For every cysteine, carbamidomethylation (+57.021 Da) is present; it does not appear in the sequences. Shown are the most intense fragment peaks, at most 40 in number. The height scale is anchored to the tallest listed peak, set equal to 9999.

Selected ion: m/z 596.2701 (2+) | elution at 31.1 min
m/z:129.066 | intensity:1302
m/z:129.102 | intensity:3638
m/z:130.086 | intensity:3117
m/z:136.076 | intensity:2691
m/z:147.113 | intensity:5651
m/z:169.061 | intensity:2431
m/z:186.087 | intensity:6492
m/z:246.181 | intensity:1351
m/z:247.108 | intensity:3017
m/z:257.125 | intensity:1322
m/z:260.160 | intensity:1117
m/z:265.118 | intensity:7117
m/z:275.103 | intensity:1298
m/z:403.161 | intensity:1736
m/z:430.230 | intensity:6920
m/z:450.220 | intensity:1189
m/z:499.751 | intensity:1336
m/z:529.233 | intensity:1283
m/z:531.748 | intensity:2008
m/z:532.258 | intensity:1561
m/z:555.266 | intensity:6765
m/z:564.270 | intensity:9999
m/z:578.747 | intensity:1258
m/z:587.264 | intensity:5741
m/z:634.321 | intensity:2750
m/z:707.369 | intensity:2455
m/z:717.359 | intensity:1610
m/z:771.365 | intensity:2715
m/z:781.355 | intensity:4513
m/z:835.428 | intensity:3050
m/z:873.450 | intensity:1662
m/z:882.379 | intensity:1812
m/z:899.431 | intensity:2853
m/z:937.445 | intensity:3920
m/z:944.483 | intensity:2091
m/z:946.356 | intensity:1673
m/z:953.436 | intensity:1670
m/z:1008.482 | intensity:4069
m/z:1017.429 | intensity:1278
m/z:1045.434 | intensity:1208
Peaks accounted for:
129.102,y1-H2O
130.086,y1-NH3
136.076,immonium Y
147.113,y1
246.181,y2
265.118,a2
275.103,b2-H2O
403.161,b3-H2O
450.220,y7²⁺
499.751,y8-CH4SO²⁺
531.748,y8²⁺
564.270,precursor-CH4SO²⁺
587.264,precursor-H2O²⁺
707.369,y6-CH4SO
771.365,y6
835.428,y7-CH4SO
899.431,y7
946.356,b7
1017.429,a8
1045.434,b8
Suggested sequence: EYQELM[+15.9949]NVK with a sodium ion in place of a proton (+21.982 Da) (unlocalised) (strong, 90%)

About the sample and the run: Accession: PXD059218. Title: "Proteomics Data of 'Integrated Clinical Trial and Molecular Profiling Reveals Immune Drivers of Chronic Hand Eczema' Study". The sample comes from Homo sapiens. Conditions of this sample: material: skin. Proteins were cut into peptides with trypsin. Instrument: Orbitrap Exploris 480; fragmentation: HCD.